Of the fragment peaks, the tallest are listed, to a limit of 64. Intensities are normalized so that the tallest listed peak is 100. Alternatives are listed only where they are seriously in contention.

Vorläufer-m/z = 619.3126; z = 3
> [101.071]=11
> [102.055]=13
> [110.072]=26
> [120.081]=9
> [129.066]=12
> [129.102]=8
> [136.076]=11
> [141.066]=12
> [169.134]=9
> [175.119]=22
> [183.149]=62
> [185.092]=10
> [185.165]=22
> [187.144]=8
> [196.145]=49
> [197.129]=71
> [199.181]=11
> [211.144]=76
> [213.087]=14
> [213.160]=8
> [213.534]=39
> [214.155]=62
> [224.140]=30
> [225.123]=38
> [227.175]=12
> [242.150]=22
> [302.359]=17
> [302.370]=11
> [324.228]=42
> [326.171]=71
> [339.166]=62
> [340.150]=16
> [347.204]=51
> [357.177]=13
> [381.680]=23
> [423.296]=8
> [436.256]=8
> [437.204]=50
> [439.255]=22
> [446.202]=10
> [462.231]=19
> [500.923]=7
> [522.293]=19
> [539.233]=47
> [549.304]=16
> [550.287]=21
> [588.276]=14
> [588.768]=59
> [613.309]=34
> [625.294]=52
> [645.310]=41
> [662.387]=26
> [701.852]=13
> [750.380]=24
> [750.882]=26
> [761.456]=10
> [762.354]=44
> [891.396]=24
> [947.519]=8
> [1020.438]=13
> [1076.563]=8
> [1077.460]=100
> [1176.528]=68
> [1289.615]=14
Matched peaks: y1 +R at 175.119 | y3 +TA at 347.204 | y4 +D at 462.231 | y5 +Y at 625.294 | y6 +H at 762.354 | y6++ at 381.680 | y7 +E at 891.396 | y7++ at 446.202 | y8 +Q(deam) at 1020.438 | y9 +G at 1077.460 | y9++ at 539.233 | y10 +V at 1176.528 | y10++ at 588.768 | y11 +I at 1289.615 | y11++ at 645.310 | y12++ +L at 701.852 | y13++ +P at 750.380 | b2 +QL at 242.150 | b3 +D at 357.177 | b2-H2O at 224.140 | b2-NH3 at 225.123 | b3-H2O at 339.166 | b3-NH3 at 340.150 | b4-NH3 at 437.204 | b5-H2O at 549.304 | b5-NH3 at 550.287 | b6-H2O at 662.387 | b7-H2O at 761.456 | b9-H2O at 947.519 | b10-H2O at 1076.563 | a1 at 101.071 | a2 at 214.155 | precursor-H2O+++ at 613.309 | internal PL-CO at 183.149 | internal DP-CO at 185.092 | internal IV-CO at 185.165 | internal LI-CO at 199.181 | internal PL at 211.144 | internal DP at 213.087 | internal IV at 213.160 | internal LI at 227.175 | internal PLI at 324.228 | internal LDP at 326.171 | internal PLIV at 423.296 | internal LDPL at 439.255 | imm(E) at 102.055 | imm(H) at 110.072 | imm(Y) at 136.076 | y13++ iso1 at 750.882
Rank 1: QLDPLIVGQ(deam)EHYDTAR
Confidence in the match: 0.99
PTMs: deamidation on Q9
Molecular formula: C81H126N22O28
Mass error: +2.6 ppm
Matched intensity: 83%
Bond coverage: 13 of 15
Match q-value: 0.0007
Protein: ATP synthase subunit beta (atpD, Q5ZRA1)
Protein positions: 342-357
Neutral mass: 1854.916 Da

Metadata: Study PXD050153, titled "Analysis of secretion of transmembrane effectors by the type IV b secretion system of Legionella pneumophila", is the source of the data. The sample was sourced from Legionella pneumophila. The study asks how transmembrane-domain effectors of Legionella pneumophila are secreted by the type IVb (Dot/Icm) secretion system. Bacterial crude membranes were separated on a sucrose density gradient into 12 fractions, and fractions were analysed by in-gel digestion and LC-MS/MS to profile effector localisation. Some inner membrane samples were urea-extracted before analysis. Cleaved with trypsin. Spectra were recorded on Q Exactive using HCD fragmentation.